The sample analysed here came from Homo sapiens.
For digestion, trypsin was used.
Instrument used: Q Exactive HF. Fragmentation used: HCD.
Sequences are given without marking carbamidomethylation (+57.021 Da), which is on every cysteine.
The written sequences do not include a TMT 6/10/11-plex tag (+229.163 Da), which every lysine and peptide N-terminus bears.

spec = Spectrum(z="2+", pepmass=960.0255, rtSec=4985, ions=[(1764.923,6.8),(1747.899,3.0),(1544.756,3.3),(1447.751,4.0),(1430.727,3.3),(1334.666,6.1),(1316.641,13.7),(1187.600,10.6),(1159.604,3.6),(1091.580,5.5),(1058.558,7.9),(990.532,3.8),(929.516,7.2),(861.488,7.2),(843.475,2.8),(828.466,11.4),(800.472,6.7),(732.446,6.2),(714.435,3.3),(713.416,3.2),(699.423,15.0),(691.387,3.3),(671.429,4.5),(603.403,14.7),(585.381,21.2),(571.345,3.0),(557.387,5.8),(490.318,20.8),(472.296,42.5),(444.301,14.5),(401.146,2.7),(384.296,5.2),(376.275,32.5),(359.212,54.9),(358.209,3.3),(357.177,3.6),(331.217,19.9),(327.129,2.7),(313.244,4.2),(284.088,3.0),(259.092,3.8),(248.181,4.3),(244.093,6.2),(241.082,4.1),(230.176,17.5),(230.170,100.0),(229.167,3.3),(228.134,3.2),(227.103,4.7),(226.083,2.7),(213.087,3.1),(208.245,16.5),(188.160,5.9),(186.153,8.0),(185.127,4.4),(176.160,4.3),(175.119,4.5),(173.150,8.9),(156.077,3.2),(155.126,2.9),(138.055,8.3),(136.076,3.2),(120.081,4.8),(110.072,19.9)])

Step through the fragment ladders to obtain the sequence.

For the precursor at m/z 960.0255 in charge state 2+, the neutral mass is 1918.036 Da.

The y series is read from the C-terminus and starts from water plus a proton (19.018):
y1 376.275: +357.257 = K(+229.16)
y2 490.318: +114.043 = N
y3 603.403: +113.085 = L/I
y4 732.446: +129.043 = E
y5 861.488: +129.042 = E
y6 990.532: +129.044 = E
y7 1091.580: +101.048 = T
y9 1334.666: +243.086 = a gap that may be D + Q, or E + N, or G + W (this step gives no order)
y10 1447.751: +113.085 = L/I
MH+ exceeds the last y ion by 471.29, corresponding to a gap that may be E + L/I, after taking off the terminal +229.16 (this step gives no order)

b ladder as read from the N-terminus, with a proton (1.007) as the base:
b1 359.212: +358.205 = E with the terminal +229.16
b2 472.296: +113.084 = L/I
b3 585.381: +113.085 = L/I
b4 699.423: +114.042 = N
b5 828.466: +129.043 = E
b6 929.516: +101.050 = T
b7 1058.558: +129.042 = E
b8 1187.600: +129.042 = E
b9 1316.641: +129.041 = E
The last b ion falls 584.39 short of MH+ minus water, which corresponds to a gap, not read here

ELLNETEEEINK matches; calculated mass 1918.030 Da. Caveat: nothing in these steps tells L from I.

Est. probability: 99%
Fragment ions: 226.083 int(NE-H2O) | 228.134 int(LN) | 230.170 tag ion | 241.082 int(EE-H2O) | 244.093 int(NE) | 259.092 int(EE) | 331.217 a1 | 357.177 int(LNE) | 359.212 b1 | 376.275 y1 | 444.301 a2 | 472.296 b2 | 490.318 y2 | 557.387 a3 | 585.381 b3 | 603.403 y3 | 671.429 a4 | 699.423 b4 | 714.435 y4-H2O | 732.446 y4 | 800.472 a5 | 828.466 b5 | 843.475 y5-H2O | 861.488 y5 | 929.516 b6 | 990.532 y6 | 1058.558 b7 | 1091.580 y7 | 1159.604 a8 | 1187.600 b8 | 1316.641 b9 | 1334.666 y9 | 1430.727 y10-NH3 | 1447.751 y10